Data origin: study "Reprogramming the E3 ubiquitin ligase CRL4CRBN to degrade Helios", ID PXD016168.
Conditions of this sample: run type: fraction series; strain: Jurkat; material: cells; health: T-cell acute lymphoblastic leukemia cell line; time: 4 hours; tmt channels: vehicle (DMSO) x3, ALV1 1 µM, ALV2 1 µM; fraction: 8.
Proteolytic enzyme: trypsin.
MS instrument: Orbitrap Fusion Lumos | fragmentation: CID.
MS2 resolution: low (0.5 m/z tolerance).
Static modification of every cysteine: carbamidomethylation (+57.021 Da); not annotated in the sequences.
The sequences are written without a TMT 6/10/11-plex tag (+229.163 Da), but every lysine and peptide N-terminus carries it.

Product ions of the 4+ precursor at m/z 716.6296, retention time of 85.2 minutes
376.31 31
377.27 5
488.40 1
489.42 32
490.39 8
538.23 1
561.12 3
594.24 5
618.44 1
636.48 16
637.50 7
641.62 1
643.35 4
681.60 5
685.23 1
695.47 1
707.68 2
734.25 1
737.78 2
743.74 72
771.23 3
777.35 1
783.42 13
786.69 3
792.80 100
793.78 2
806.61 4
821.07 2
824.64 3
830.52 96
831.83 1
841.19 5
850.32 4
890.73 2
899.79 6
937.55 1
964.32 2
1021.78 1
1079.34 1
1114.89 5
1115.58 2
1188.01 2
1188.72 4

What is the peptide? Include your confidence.
KHEADELSGDASVEDDAFIK (99%)

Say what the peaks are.
y1 (376.31) | y1 M+1 (377.27) | y2 (489.42) | y2 M+1 (490.39) | y3 (636.48) | y3 M+1 (637.50) | b17+++ (743.74) | b10++ (771.23) | b18+++ (792.80) | b11++ (806.61) | b19+++ (830.52) | b12-H2O++ (841.19) | b12++ (850.32) | b13-H2O++ (890.73) | b13++ (899.79) | b14++ (964.32) | b17++ (1114.89)

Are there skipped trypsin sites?
Yes; the enzyme missed 1, after K1.

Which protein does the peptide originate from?
SAFB-like transcription modulator (SLTM, Q9NWH9), residues 86 to 105.

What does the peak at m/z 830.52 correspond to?
That peak, m/z 830.52, is b19+++: the first 19 residues (KHEADELSGDASVEDDAFI), charge 3+.

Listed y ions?
y1, y2 and y3.